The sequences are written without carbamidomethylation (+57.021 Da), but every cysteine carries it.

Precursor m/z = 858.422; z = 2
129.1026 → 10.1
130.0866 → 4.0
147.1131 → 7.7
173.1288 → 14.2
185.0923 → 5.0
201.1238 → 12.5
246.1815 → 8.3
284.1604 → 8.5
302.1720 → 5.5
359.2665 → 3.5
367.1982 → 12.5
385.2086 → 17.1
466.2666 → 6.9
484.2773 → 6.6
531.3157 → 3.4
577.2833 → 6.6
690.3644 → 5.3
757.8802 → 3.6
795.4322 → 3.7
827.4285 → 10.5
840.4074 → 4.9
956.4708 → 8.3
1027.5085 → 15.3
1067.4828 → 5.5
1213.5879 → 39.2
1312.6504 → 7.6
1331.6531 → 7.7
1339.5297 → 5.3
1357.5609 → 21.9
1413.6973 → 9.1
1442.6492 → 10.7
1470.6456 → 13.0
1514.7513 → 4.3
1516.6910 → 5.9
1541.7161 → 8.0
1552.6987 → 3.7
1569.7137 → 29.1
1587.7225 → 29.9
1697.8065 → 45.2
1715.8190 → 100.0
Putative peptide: KAYEEANDLLGDIVK and a potassium ion in place of a proton (+37.956 Da), position not fixed by the fragments (confidence 40%); else other (confidence 60%)
Measured neutral mass: 1714.829 Da
Peaks accounted for:
- 129.1026: y1-H2O
- 130.0866: y1-NH3
- 147.1131: y1
- 246.1815: y2
- 359.2665: y3
- 385.2086: int GDIV
- 531.3157: y5
- 1357.5609: b12
- 1442.6492: a13
- 1470.6456: b13
- 1516.6910: y13
- 1541.7161: a14
- 1552.6987: b14-NH3
- 1569.7137: b14
- 1587.7225: y14
- 1715.8190: p

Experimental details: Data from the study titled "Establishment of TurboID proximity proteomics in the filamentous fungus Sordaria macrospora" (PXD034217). Biological source: Sordaria macrospora. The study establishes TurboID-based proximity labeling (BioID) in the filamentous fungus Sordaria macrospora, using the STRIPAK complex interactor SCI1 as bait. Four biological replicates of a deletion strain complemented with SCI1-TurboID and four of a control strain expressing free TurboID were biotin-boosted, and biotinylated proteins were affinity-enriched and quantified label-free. The sample: material: mycelium; medium: Sordaria Westergaard's medium with 50 nM biotin and 40 mg/L arginine; time: 4 days growth; treatment: biotin boost 10 µM, 30 min; extract: biotin affinity purification (Strep-Tactin). Protease used: trypsin. Analysis was carried out on Q Exactive HF. Peaks come from MaxQuant's processed lists, in which most multiply charged fragments are given as 1+.